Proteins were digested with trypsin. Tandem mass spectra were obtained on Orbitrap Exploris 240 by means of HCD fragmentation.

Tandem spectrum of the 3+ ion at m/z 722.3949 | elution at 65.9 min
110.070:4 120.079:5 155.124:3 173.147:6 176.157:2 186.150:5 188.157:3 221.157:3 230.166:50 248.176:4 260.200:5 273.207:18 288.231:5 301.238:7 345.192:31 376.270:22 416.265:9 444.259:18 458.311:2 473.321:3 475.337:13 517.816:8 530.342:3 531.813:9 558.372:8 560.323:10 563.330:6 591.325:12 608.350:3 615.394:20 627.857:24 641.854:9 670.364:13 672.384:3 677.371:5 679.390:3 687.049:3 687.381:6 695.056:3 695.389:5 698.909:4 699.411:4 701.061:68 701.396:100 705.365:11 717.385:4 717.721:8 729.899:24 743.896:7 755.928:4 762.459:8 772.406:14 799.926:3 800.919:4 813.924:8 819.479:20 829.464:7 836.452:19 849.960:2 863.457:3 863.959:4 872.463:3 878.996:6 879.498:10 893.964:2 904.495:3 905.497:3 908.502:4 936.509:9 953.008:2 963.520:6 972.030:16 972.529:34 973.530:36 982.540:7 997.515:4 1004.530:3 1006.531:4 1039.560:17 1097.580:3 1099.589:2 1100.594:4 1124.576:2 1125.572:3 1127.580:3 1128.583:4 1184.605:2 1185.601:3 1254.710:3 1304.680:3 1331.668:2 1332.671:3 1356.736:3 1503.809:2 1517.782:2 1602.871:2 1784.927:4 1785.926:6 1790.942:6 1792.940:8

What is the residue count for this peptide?
A total of 13 residues.

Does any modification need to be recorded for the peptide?
Yes, it has a TMT 6/10/11-plex tag on the N-terminus, a TMT 6/10/11-plex tag on K5, oxidation on M11 and a TMT 6/10/11-plex tag on K13.

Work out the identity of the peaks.
376.270 = y1; 475.337 = y2; 679.390 = y4; 345.192 = b1; 444.259 = b2; 591.325 = b3; 705.365 = b4; 531.813 = b5^2+; 560.323 = b6^2+; 641.854 = b7^2+; 670.364 = b8^2+; 743.896 = b9^2+; 772.406 = b10^2+; 458.311 = y2-NH3; 558.372 = y3-CH4SO; 615.394 = y4-CH4SO; 762.459 = y5-CH4SO; 819.479 = y6-CH4SO; 982.540 = y7-CH4SO; 1039.560 = y8-CH4SO; 416.265 = a2; 563.330 = a3; 677.371 = a4; 701.061 = precursor-CH4SO^3+; 120.079 = imm F; 230.166 = intact tag; 701.396 = precursor-CH4SO^3+ isotope

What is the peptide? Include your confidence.
[TMT6plex]-DVFNK[TMT6plex]GYGFGM[Oxidation]VK[TMT6plex]
Match probability: 0.99